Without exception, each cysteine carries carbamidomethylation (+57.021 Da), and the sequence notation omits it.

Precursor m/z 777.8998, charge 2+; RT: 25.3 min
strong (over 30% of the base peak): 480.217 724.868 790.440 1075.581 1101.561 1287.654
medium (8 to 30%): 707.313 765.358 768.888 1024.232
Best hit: (pyro)-QRPDAVDSSSQILR (toss-up, 60%); another sequence or form (toss-up, 40%)
Assignments: 480.22 b4 | 765.36 b7 | 768.89 precursor-H2O 2+ | 790.44 y7 | 1075.58 y10 | 1287.65 y12

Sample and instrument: Organism(s): Arabidopsis thaliana. Recorded for this sample: material: rosette leaf, StrepTactin affinity eluate. Peptides were produced with trypsin as the protease. Acquisition was done on Q Exactive.